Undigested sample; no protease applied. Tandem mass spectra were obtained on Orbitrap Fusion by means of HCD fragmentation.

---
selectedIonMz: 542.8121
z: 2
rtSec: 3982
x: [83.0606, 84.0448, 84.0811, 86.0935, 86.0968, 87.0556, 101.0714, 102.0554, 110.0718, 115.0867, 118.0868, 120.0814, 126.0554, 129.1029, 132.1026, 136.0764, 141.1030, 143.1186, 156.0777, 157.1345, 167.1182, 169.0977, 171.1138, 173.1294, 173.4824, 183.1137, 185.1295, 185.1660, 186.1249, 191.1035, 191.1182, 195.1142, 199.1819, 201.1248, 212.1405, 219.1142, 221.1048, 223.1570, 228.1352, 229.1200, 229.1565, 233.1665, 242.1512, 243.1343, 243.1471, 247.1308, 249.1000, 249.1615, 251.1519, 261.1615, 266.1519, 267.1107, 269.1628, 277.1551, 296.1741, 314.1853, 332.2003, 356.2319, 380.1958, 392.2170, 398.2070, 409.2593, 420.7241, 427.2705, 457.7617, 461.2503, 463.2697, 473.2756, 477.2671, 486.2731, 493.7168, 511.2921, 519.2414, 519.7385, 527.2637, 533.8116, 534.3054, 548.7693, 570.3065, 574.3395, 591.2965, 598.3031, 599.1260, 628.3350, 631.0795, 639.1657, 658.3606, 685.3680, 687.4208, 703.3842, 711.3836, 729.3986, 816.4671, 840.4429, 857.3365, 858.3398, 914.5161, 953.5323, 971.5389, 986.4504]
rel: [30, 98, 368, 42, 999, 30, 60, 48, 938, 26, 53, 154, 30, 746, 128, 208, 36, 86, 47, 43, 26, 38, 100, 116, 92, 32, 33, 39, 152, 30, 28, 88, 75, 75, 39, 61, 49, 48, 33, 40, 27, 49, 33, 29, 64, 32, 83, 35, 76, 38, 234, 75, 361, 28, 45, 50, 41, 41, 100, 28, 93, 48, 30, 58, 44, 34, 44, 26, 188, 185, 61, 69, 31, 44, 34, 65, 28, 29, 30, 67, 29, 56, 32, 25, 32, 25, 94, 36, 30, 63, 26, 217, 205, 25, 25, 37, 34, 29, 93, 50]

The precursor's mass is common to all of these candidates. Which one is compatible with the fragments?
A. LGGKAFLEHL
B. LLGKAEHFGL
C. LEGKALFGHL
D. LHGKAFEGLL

A, i.e. LGGKAFLEHL.

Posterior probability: 0.99
Fragment ions: 84.0448 = imm(E-H2O); 84.0811 = imm(K-NH3); 86.0968 = imm(L/I); 102.0554 = imm(E); 110.0718 = imm(H); 120.0814 = imm(F); 132.1026 = y(1)+; 143.1186 = a(2)+; 171.1138 = b(2)+; 186.1249 = internal GK; 191.1182 = internal AF-CO; 219.1142 = internal AF; 228.1352 = b(3)+; 233.1665 = internal FL-CO; 243.1343 = internal LE; 243.1471 = internal GGK; 249.1000 = internal EH-H2O; 251.1519 = y(2)-H2O+; 261.1615 = internal FL; 267.1107 = internal EH; 269.1628 = y(2)+; 314.1853 = internal GGKA; 332.2003 = internal AFL; 356.2319 = b(4)+; 380.1958 = y(3)-H2O+; 398.2070 = y(3)+; 409.2593 = b(5)-H2O+; 427.2705 = b(5)+; 457.7617 = y(8)++; 477.2671 = b(9)++; 486.2731 = y(9)++; 511.2921 = y(4)+; 527.2637 = internal FLEH; 533.8116 = precursor-H2O++; 534.3054 = precursor-NH3++; 574.3395 = b(6)+; 658.3606 = y(5)+; 687.4208 = b(7)+; 711.3836 = y(6)-H2O+; 729.3986 = y(6)+; 816.4671 = b(8)+; 914.5161 = y(8)+; 953.5323 = b(9)+; 971.5389 = y(9)+